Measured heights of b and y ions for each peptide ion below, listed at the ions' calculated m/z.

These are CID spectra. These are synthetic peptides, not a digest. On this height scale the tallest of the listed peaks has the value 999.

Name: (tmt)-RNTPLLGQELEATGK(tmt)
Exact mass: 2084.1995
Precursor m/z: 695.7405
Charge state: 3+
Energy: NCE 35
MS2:
301.185,10 b3^2;
349.711,20 b4^2;
376.276,100 y1;
386.271,10 b1;
406.253,50 b5^2;
433.297,370 y2;
462.795,130 b6^2;
488.779,30 y7^2;
491.306,60 b7^2;
500.314,30 b2;
534.345,490 y3;
555.335,180 b8^2;
581.319,10 y9^2;
601.362,40 b3;
605.382,619 y4;
619.856,999 b9^2;
637.861,20 y10^2;
676.398,380 b10^2;
734.425,400 y5;
740.920,649 b11^2;
742.930,40 y12^2;
776.438,390 b12^2;
793.454,50 y13^2;
811.499,60 b5;
826.962,170 b13^2;
847.509,190 y6;
855.473,40 b14^2;
924.583,80 b6;
976.551,60 y7;
981.604,40 b7;
1109.663,30 b8;
1161.631,40 y9;
1238.705,40 b9;
1351.790,20 b10

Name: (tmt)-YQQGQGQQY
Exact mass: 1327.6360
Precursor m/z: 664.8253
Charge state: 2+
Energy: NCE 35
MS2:
310.140,323 y2;
393.234,147 b1;
438.198,59 y3;
495.220,264 y4;
521.292,352 b2;
623.278,88 y5;
649.351,470 b3;
680.300,235 y6;
706.372,147 b4;
808.358,206 y7;
834.431,999 b5;
891.452,206 b6;
936.417,88 y8;
1019.511,852 b7

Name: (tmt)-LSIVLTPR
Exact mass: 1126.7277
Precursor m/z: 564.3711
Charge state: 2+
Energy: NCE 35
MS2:
175.119,30 y1;
272.172,50 y2;
343.254,130 b1;
373.219,30 y3;
430.286,80 b2;
486.303,40 y4;
543.370,999 b3;
585.372,80 y5;
642.439,200 b4;
698.456,60 y6;
755.523,180 b5;
785.488,280 y7;
856.570,190 b6;
953.623,30 b7

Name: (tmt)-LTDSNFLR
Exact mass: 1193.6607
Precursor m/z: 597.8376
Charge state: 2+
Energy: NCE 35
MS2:
175.119,40 y1;
343.254,110 b1;
376.190,20 y6^2;
426.714,10 y7^2;
435.271,20 y3;
444.302,60 b2;
549.314,20 y4;
559.329,959 b3;
636.346,999 y5;
646.361,30 b4;
751.373,70 y6;
760.404,280 b5;
852.421,230 y7;
907.472,320 b6;
1020.556,220 b7